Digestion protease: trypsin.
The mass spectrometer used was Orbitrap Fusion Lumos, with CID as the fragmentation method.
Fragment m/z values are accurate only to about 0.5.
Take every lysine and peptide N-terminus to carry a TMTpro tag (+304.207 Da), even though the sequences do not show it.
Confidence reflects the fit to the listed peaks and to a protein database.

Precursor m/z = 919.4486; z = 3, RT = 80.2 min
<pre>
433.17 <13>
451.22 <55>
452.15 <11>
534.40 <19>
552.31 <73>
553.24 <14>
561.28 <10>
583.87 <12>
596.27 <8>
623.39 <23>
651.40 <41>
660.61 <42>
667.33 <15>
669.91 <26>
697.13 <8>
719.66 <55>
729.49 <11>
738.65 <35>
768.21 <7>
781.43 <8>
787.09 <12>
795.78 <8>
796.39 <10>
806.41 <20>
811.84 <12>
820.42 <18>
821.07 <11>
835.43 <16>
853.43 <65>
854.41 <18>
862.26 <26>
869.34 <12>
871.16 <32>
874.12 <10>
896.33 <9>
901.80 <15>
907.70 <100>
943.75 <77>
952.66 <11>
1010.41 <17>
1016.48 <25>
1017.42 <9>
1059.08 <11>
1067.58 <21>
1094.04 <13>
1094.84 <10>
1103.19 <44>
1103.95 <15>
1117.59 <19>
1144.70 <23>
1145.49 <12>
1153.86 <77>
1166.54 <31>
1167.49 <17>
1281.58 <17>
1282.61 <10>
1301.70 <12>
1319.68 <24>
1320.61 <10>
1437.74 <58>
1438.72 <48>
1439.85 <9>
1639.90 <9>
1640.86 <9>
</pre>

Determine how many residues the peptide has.
It contains 19 residues.

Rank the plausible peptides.
QYANDNGVDGVW[Oxidation]TYDDATK
Conf.: strong, 90%

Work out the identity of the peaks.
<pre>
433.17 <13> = b1
451.22 <55> = y1
452.15 <11> = y1 M+1
534.40 <19> = b7++ or y2-H2O
552.31 <73> = y2
553.24 <14> = y2 M+1
561.28 <10> = n/a
583.87 <12> = n/a
596.27 <8> = b2
623.39 <23> = y3
651.40 <41> = n/a
660.61 <42> = y8++ or b10-H2O++
667.33 <15> = b3
669.91 <26> = b10++
697.13 <8> = n/a
719.66 <55> = b11++
729.49 <11> = y10-H2O++
738.65 <35> = y10++
768.21 <7> = n/a
781.43 <8> = b4
787.09 <12> = n/a
795.78 <8> = y11++
796.39 <10> = n/a
806.41 <20> = n/a
811.84 <12> = n/a
820.42 <18> = b12++
821.07 <11> = n/a
835.43 <16> = y5-H2O
853.43 <65> = y5
854.41 <18> = y5 M+1
862.26 <26> = n/a
869.34 <12> = n/a
871.16 <32> = b13++
874.12 <10> = y13++
896.33 <9> = b5
901.80 <15> = n/a
907.70 <100> = n/a
943.75 <77> = b14-H2O++
952.66 <11> = b14++
1010.41 <17> = b6 or b15++
1016.48 <25> = y6
1017.42 <9> = y6 M+1
1059.08 <11> = n/a
1067.58 <21> = b7 or b16++
1094.04 <13> = b17-H2O++
1094.84 <10> = n/a
1103.19 <44> = b17++
1103.95 <15> = n/a
1117.59 <19> = y7
1144.70 <23> = b18-H2O++
1145.49 <12> = n/a
1153.86 <77> = b18++
1166.54 <31> = b8
1167.49 <17> = b8 M+1
1281.58 <17> = b9
1282.61 <10> = b9 M+1
1301.70 <12> = y8-H2O
1319.68 <24> = y8
1320.61 <10> = n/a
1437.74 <58> = b11
1438.72 <48> = b11 M+1
1439.85 <9> = n/a
1639.90 <9> = b12
1640.86 <9> = b12 M+1
</pre>

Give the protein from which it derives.
Immunoglobulin G-binding protein G (spg, P06654, Streptococcus sp.), residues 328 to 346.

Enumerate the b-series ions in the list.
b1, b2, b3, b4, b5, b8, b9, b10, b11, b12, b13, b14, b17 and b18.

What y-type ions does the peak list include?
y1, y2, y3, y5, y6, y7, y8, y10, y11 and y13.

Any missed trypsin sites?
None were missed.